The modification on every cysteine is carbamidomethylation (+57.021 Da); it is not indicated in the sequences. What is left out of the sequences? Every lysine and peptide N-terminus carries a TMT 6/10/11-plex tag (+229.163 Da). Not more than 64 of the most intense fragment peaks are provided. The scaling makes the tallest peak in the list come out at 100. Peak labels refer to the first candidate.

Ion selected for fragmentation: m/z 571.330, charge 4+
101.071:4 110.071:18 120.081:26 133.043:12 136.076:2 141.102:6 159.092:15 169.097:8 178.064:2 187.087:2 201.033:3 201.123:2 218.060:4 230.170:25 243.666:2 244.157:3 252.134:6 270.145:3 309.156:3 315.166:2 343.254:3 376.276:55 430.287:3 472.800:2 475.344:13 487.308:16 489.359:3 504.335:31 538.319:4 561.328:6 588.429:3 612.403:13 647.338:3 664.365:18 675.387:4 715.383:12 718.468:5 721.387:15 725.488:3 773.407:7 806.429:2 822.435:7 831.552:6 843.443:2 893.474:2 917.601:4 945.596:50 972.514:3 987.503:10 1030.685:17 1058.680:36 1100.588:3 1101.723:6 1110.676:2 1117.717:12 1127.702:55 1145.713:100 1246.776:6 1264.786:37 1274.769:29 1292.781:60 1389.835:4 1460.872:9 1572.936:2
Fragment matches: {"376.276": "y1 +K", "504.335": "y2 +Q", "664.365": "y3 +C", "721.387": "y4 +G", "822.435": "y5 +T", "893.474": "y6 +A", "718.468": "b2 +MK", "831.552": "b3 +L", "945.596": "b4 +N", "1058.680": "b5 +I", "1145.713": "b6 +S", "1292.781": "b7 +F", "1389.835": "b8 +P", "1460.872": "b9 +A", "487.308": "y2-NH3", "244.157": "y2-NH3++", "647.338": "y3-NH3", "972.514": "y7-H2O", "1127.702": "b6-H2O", "1274.769": "b7-H2O", "917.601": "a4", "1030.685": "a5", "1117.717": "a6", "1264.786": "a7", "141.102": "internal PA-CO", "169.097": "internal PA", "201.123": "internal IS", "218.060": "internal GC", "252.134": "internal PAT-H2O", "270.145": "internal PAT", "315.166": "internal NIS", "101.071": "imm(Q)", "120.081": "imm(F)", "133.043": "imm(C(cam))", "230.170": "tag ion"}
Putative peptide: MKLNISFPATGCQK
Probability: 99%
Mods: only the fixed ones; Formula: C93[13C]12H175N22[15N]3O26S2; Calculated monoisotopic mass: 2281.2895 Da; Bonds covered: 12 of 13; From protein: Small ribosomal subunit protein eS6 (RPS6, P62753); Protein positions: 1-14; Species: Homo sapiens; Measured neutral mass: 2281.291 Da

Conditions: The analysed material came from Homo sapiens. Proteins were subjected to digestion with trypsin. The measurements were made on Q Exactive HF-X. The software merged each recognised isotope cluster into one peak at charge 1.